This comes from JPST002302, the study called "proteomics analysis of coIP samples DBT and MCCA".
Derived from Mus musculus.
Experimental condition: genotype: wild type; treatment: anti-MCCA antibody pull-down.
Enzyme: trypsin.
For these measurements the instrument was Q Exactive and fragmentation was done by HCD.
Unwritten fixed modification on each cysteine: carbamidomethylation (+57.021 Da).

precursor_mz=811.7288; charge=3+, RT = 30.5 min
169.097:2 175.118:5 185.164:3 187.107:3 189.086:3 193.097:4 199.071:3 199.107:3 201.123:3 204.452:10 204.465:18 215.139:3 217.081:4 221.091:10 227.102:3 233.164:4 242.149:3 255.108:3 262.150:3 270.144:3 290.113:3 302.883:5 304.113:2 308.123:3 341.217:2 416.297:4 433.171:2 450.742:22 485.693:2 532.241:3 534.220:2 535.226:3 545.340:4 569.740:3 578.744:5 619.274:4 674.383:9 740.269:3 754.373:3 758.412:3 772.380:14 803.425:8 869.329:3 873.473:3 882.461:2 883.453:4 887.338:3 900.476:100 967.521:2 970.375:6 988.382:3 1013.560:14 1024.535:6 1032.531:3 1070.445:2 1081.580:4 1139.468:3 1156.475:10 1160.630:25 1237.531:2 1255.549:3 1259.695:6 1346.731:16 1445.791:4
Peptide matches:
1) YGSETSDFTVSVFIPEEELRK, 0.99
Chemical formula: C109H165N25O38 | Precursor mass error: -4.2 ppm | Protein match: Myomesin-1 (Myom1, Q62234) | Neutral mass: 2432.165 Da | Order taken from the database: Y1-G2, E4-D7, L19-K21
Assigned peaks: 169.097 is int(VS-H2O), 187.107 is int(VS), 189.086 is int(TS), 193.097 is a_2, 199.071 is int(SE-H2O), 199.107 is int(PE-CO), 201.123 is int(TV), 217.081 is int(SE), 221.091 is b_2, 227.102 is int(PE), 290.113 is b_3-H2O, 304.113 is int(TSD), 308.123 is b_3, 416.297 is y_3, 450.742 is y_7^2, 545.340 is y_4, 674.383 is y_5, 740.269 is b_7, 754.373 is int(PEEELR), 803.425 is y_6, 869.329 is b_8-H2O, 882.461 is y_7-H2O, 883.453 is y_7-NH3, 887.338 is b_8, 900.476 is y_7, 970.375 is b_9-H2O, 988.382 is b_9, 1013.560 is y_8, 1156.475 is b_11-H2O, 1160.630 is y_9, 1255.549 is b_12-H2O, 1259.695 is y_10, 1346.731 is y_11, 1445.791 is y_12